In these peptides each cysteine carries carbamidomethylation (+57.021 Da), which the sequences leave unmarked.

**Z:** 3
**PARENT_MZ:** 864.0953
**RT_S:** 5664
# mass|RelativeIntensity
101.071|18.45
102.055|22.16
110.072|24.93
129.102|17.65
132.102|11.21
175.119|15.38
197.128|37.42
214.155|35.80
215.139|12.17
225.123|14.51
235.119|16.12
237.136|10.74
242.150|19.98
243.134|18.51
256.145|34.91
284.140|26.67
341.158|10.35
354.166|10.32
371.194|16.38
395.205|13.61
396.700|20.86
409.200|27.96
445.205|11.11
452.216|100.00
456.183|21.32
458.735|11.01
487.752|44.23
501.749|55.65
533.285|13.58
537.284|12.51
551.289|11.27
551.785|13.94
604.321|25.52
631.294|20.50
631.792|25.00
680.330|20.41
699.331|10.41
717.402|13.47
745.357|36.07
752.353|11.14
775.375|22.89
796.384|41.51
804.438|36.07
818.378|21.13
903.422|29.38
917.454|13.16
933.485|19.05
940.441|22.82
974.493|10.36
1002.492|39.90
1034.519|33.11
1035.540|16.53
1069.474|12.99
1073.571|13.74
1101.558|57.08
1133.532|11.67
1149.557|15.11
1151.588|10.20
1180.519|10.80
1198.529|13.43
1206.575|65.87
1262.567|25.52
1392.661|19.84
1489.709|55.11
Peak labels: 175.119 -> y1 +R | 533.285 -> y4 +MVQ | 604.321 -> y5 +A | 717.402 -> y6 +L | 804.438 -> y7 +S | 933.485 -> y8 +E | 1034.519 -> y9 +T | 1149.557 -> y10 +D | 1206.575 -> y11 +G | 1392.661 -> y12 +W | 1489.709 -> y13 +P | 745.357 -> y13++ | 775.375 -> b7 | 903.422 -> b8 +Q | 452.216 -> b8++ | 1002.492 -> b9 +V | 501.749 -> b9++ | 1101.558 -> b10 +V | 551.289 -> b10++ | 458.735 -> y8-NH3++ | 974.493 -> a9 | 1073.571 -> a10 | 197.128 -> internal-VP | 256.145 -> internal-PW-CO | 284.140 -> internal-PW | 341.158 -> internal-PWG | 101.071 -> imm Q | 102.055 -> imm E | 110.072 -> imm H
Match: IGICHGHQVVPWGDTESLAMVQR
Certainty: very strong
PTMs: only the fixed ones
Bonds covered: 14 of 22
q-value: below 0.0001
Protein match: Vacuolar protein sorting-associated protein 29 (DPMN_033991, A0A9D4M724)
Measured neutral mass: 2589.264 Da
Residues whose order the peaks leave open: I1-H7, M20-Q22

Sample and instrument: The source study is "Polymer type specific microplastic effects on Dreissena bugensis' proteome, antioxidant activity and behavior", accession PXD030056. organism=Dreissena rostriformis bugensis. Protease used: trypsin. Recorded on Q Exactive HF-X.